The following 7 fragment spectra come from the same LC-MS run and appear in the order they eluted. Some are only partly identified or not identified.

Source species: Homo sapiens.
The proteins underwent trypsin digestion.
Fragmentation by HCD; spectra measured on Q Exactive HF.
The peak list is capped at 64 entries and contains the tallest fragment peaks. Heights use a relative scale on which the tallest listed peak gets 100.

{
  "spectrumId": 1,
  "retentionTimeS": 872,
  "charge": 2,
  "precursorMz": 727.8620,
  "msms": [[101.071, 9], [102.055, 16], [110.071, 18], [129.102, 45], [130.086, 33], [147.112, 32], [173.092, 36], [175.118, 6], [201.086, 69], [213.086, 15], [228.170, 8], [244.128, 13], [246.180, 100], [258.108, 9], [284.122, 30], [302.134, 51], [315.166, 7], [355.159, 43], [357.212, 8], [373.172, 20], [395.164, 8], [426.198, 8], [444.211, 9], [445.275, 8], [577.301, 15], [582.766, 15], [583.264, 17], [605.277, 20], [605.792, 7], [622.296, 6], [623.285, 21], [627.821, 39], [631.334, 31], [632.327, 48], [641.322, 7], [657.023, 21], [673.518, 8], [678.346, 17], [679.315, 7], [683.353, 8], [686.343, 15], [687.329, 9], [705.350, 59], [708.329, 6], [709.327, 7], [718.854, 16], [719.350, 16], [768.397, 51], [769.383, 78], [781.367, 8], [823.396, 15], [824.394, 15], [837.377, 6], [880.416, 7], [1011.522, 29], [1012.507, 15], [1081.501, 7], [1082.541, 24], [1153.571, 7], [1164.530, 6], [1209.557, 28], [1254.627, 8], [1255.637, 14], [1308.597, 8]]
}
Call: AETAAK(cam)HGEEQVK
Certainty: doubtful, 35%
Close rivals: AETAAKH(cam)GEEQVK, doubtful, 25%; AETAAK(cam)GHEEQVK, doubtful, 5%; another sequence or form, doubtful, 35%
What each peak is (best match): Q immonium = 101.07 | E immonium = 102.06 | H immonium = 110.07 | y1-H2O = 129.10 | y1-NH3 = 130.09 | y1 = 147.11 | a2 = 173.09 | b2 = 201.09 | y2-H2O = 228.17 | int(TAA) = 244.13 | y2 = 246.18 | int(EQ) = 258.11 | b3-H2O = 284.12 | b3 = 302.13 | b6++ = 315.17 | b4-H2O = 355.16 | y3-NH3 = 357.21 | b4 = 373.17 | b5-H2O = 426.20 | b5 = 444.21 | y10++ = 577.30 | b11++ = 605.28 | y11++ = 627.82 | y5 = 632.33 | y12-H2O++ = 683.35 | prec-H2O++ = 718.85 | prec-NH3++ = 719.35 | b8 = 823.40 | b8 13C = 824.39 | y8 = 1011.52 | b10 = 1081.50 | y9 = 1082.54 | b11 = 1209.56 | y11 = 1254.63 | b12 = 1308.60

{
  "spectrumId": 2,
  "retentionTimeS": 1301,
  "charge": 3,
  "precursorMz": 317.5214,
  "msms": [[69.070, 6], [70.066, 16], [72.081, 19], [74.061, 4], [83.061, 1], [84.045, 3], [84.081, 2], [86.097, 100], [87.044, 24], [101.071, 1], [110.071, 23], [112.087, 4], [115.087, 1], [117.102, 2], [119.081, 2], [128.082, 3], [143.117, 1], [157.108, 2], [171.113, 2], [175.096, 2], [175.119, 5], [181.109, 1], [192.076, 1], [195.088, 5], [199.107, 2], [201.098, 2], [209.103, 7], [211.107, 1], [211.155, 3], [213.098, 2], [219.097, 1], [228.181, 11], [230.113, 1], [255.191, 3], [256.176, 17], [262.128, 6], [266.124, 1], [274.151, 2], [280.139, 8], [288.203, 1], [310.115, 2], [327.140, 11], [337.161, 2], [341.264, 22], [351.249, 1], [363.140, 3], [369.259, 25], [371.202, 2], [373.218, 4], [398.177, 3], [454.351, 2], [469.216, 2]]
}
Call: RVLIAAHGN
Certainty: tentative, 50%
Close rivals: RVIIAAHGN, tentative, 50%
Mass alone cannot separate the I and L versions.
What each peak is (best match): V immonium = 72.08 | L/I immonium = 86.10 | H immonium = 110.07 | R-NH3 immonium = 112.09 | int(AH-CO) = 181.11 | int(HG) = 195.09 | int(AH) = 209.10 | a2 = 228.18 | b2 = 256.18 | int(AHG) = 266.12 | int(AAH) = 280.14 | y3-NH3 = 310.12 | y3 = 327.14 | int(AAHG) = 337.16 | a3 = 341.26 | b3-H2O = 351.25 | b3 = 369.26 | y4 = 398.18 | y5 = 469.22

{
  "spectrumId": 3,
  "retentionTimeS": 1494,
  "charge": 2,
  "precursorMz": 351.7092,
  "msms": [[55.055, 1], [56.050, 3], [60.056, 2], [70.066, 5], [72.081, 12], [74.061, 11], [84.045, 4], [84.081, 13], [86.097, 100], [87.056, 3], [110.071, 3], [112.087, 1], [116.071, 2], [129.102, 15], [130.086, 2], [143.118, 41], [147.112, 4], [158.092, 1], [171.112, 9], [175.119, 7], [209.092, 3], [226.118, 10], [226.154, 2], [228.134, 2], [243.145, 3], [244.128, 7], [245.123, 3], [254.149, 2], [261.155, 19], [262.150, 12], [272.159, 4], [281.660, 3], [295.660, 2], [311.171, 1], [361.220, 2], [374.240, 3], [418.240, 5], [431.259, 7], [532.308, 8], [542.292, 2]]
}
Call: GLTGLNK
Certainty: confident, 99%
Close rivals: none
What each peak is: T immonium = 74.06 | K-NH3 immonium = 84.08 | L/I immonium = 86.10 | N immonium = 87.06 | y1-H2O = 129.10 | y1-NH3 = 130.09 | a2 = 143.12 | y1 = 147.11 | b2 = 171.11 | int(LN) = 228.13 | y2-H2O = 243.15 | y2-NH3 = 244.13 | b3-H2O = 254.15 | y2 = 261.16 | b3 = 272.16 | b4-H2O = 311.17 | y3 = 374.24 | y4 = 431.26 | y5 = 532.31

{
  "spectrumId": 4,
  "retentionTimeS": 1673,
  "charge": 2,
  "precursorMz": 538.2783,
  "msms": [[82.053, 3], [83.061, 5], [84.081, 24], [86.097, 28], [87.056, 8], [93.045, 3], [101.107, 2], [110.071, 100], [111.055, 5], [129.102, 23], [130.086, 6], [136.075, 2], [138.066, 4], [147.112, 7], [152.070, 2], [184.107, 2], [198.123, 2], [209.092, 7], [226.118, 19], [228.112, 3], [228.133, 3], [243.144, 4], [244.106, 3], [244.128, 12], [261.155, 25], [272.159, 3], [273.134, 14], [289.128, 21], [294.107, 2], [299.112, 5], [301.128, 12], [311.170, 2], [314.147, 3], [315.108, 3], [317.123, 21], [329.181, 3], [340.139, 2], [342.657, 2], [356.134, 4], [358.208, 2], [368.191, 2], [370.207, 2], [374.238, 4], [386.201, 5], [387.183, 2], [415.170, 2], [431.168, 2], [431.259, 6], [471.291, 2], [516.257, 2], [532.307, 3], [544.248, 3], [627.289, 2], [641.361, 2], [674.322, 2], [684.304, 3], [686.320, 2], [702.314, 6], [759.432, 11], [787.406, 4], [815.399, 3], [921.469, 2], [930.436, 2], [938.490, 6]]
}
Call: unknown

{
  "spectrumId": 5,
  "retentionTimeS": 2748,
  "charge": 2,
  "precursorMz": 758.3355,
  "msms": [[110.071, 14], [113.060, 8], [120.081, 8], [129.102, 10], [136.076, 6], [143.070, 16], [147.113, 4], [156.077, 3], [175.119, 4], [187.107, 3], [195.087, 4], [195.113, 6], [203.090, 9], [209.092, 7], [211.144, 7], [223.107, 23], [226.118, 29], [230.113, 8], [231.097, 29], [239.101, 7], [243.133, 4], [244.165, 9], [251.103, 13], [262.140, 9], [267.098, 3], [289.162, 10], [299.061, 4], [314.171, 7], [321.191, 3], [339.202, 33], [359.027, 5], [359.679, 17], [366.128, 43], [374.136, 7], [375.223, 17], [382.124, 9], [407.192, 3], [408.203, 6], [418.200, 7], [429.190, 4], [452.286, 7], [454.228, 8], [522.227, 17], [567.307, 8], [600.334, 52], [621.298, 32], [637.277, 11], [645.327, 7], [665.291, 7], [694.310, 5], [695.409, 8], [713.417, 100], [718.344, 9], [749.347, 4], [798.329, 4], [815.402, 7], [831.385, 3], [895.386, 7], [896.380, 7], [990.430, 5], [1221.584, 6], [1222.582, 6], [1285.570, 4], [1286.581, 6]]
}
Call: RSYDVPPPPM(ox)EPD
Certainty: doubtful, 35%
Close rivals: another sequence or form, leaning, 65%
What each peak is: Y immonium = 136.08 | y2 = 231.10 | b6++ = 359.68 | b7++ = 408.20 | b4 = 522.23 | b5 = 621.30 | y6-CH4SO = 637.28 | b6 = 718.34 | y7 = 798.33 | b7 = 815.40 | y8-CH4SO = 831.39 | y8 = 895.39 | b11-CH4SO = 1221.58 | b11-CH4SO 13C = 1222.58 | b11 = 1285.57

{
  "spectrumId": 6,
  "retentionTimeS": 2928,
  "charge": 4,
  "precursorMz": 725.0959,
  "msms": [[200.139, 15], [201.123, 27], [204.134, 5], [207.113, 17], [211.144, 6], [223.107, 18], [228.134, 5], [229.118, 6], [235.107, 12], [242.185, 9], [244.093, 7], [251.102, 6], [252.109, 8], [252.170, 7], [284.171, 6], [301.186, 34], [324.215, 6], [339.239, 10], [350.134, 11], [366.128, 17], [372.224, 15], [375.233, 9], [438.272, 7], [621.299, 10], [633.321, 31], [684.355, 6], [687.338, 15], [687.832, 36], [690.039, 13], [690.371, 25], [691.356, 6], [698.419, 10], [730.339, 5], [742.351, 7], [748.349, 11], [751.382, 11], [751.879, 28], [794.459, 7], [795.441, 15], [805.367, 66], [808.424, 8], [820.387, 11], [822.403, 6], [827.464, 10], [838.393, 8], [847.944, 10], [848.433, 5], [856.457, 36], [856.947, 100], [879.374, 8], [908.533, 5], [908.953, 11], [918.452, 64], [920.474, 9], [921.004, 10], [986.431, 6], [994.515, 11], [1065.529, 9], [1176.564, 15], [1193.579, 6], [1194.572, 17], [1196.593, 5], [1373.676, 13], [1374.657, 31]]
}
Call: NHKEEMSQ(deam)LTGQNSGDVNVEINVAPGK selected as M+1
Certainty: doubtful, 20%
Close rivals: NHKEEMSQLTGQN(deam)SGDVN(deam)VEINVAPGK, doubtful, 20%; NHKEEMSQLTGQ(deam)NSGDVN(deam)VEINVAPGK, doubtful, 15%; NHKEEMSQ(deam)LTGQNSGDVN(deam)VEINVAPGK, doubtful, 15%; another sequence or form, doubtful, 30%
What each peak is (best match): y2 = 204.13 | b2 = 252.11 | y3 = 301.19 | y4 = 372.22 | y14-NH3++ = 691.36 | y7 = 698.42 | y8 = 827.46 | b16++ = 879.37 | y23++ = 1194.57

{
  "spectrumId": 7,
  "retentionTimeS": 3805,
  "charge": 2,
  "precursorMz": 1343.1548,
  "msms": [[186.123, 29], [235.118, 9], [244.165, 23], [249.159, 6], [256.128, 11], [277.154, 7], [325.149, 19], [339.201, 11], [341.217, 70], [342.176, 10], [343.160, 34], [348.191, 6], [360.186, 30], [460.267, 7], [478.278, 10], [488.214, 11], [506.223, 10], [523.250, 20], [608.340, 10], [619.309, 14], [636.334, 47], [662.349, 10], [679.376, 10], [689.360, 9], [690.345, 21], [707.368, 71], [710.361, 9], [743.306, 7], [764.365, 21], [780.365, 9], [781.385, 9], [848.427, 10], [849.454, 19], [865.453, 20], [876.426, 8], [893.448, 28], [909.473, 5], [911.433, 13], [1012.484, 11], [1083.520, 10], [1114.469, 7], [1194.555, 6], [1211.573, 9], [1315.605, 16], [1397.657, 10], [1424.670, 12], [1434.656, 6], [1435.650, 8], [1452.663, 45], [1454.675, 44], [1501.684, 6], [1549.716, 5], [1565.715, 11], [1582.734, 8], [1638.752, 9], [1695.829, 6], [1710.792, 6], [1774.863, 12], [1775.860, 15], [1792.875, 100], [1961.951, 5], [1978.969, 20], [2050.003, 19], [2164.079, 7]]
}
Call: (cam)-SSKYIAWPLQGWQATFGGGDHPPK
Certainty: leaning, 70%
Close rivals: another sequence or form, doubtful, 30%
What each peak is: int(HP) = 235.12 | y2 = 244.17 | int(YI-CO) = 249.16 | int(YI) = 277.15 | int(PLQ) = 339.20 | y3 = 341.22 | b3-H2O = 342.18 | b3-NH3 = 343.16 | int(YIA) = 348.19 | b3 = 360.19 | y4-H2O = 460.27 | y4 = 478.28 | b4-NH3 = 506.22 | b4 = 523.25 | a5 = 608.34 | b5-NH3 = 619.31 | b5 = 636.33 | a6 = 679.38 | b6-H2O = 689.36 | b6-NH3 = 690.35 | b6 = 707.37 | int(PLQGWQ) = 710.36 | y8 = 764.37 | a7 = 865.45 | b7-NH3 = 876.43 | b7 = 893.45 | y9 = 911.43 | y10 = 1012.48 | y11 = 1083.52 | y12-NH3 = 1194.56 | y12 = 1211.57 | y13 = 1397.66 | y14 = 1454.68 | y15-NH3 = 1565.72 | y15 = 1582.73 | y16 = 1695.83 | y17-NH3 = 1775.86 | y17 = 1792.88 | b17-NH3 = 1961.95 | b17 = 1978.97 | y19 = 2050.00